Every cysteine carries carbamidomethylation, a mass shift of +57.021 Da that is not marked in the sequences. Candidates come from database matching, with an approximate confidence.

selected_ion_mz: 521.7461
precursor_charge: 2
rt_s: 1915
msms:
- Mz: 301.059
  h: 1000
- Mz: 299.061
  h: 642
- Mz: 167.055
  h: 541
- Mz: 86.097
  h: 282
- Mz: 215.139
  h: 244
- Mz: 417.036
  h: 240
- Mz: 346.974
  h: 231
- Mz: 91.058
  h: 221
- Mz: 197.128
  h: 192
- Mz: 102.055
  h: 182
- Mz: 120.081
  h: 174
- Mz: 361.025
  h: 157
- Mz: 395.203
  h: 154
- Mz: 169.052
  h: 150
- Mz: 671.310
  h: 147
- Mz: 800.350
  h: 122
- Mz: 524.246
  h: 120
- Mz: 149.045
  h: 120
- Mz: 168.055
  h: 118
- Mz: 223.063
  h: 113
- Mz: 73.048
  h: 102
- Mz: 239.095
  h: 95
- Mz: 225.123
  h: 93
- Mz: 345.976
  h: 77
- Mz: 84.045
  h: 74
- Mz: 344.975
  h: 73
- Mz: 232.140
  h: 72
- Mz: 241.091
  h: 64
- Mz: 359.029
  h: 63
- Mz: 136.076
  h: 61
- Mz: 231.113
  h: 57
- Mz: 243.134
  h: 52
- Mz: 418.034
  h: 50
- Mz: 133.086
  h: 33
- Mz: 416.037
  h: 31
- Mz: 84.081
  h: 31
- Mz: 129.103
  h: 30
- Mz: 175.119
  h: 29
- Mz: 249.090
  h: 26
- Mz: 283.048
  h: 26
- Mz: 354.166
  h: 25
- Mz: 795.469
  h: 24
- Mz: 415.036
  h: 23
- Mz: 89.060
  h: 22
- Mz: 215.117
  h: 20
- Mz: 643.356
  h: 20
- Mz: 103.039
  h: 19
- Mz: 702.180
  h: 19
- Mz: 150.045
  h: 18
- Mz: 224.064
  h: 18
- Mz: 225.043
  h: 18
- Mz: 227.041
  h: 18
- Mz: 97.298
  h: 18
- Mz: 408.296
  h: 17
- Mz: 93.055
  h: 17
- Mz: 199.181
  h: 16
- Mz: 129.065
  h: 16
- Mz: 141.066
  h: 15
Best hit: ELEFEYGR
Reliability: 99%
PTMs: none
Precursor error: +0.9 ppm
Bond coverage: 6 of 7
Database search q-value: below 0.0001
From protein: Hydroxyacylglutathione hydrolase (CCNA_00971, A0A0H3C530)
Residues: 7-14
Organism: Caulobacter vibrioides
Precursor neutral mass: 1041.478 Da
Order taken from the database: E1-L2
Identified fragments:
84.045 → imm(E-H2O)
86.097 → imm(L/I)
102.055 → a1
120.081 → imm(F)
136.076 → imm(Y)
175.119 → y1
215.117 → y2-NH3
215.139 → a2
225.123 → b2-H2O
232.140 → y2
243.134 → b2
354.166 → b3-H2O
395.203 → y3
524.246 → y4
671.310 → y5
800.350 → y6

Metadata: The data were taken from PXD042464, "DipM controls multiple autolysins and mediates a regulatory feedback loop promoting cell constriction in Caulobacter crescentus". The sample derives from Caulobacter vibrioides. Formaldehyde-crosslinked cells grown in M2G with xylose were lysed (French press, Triton X-100), anti-FLAG magnetic bead pull-down, on-bead trypsin digestion, C18 cleanup, LC-MS/MS on Q Exactive Plus. The sample: strain: NA1000 derivative; material: cells; extract: anti-FLAG co-immunoprecipitation after formaldehyde crosslinking. The enzyme used for digestion was trypsin. Recorded with HCD fragmentation (instrument: Q Exactive Plus).